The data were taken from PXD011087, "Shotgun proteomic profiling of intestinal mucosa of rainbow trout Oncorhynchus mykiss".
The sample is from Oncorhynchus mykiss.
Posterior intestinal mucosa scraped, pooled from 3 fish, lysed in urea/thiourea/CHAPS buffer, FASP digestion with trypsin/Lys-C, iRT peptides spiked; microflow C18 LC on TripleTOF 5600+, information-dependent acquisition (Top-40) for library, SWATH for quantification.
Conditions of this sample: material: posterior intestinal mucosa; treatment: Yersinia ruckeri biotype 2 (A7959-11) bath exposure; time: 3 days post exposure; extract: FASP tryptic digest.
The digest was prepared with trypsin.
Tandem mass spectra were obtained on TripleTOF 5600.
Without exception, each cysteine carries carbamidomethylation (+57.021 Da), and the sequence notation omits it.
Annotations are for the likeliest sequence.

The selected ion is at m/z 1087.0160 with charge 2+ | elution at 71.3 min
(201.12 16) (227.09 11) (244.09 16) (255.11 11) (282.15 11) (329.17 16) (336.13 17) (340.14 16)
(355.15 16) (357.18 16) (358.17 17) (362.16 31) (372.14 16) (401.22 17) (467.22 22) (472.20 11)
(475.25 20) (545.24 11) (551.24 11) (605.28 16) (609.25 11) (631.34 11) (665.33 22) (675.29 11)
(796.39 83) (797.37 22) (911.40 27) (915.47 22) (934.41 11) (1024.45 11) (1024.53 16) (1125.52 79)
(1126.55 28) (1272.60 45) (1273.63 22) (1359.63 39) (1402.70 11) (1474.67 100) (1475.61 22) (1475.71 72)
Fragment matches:
- y6, 665.33
- y8 +DM, 911.40
- y10 +TL, 1125.52
- y11 +F, 1272.60
- y12 +S, 1359.63
- y13 +D, 1474.67
- b7-H2O, 796.39
- b7-NH3, 797.37
- int DQL, 357.18
- int DQLD, 472.20
Possible sequences:
#1 LTQDQLDSFTLDMNAAYAR, probability 0.90
Modifications: none
Molecular formula: C93H145N25O33S
Theoretical neutral mass: 2172.0157 Da
Precursor error: +0.8 ppm
Share of listed intensity explained: 45%
Bond coverage: 6 of 18
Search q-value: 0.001
Order not fixed by the main ion series: L1-L6, T10-L11, D12-M13, N14-R19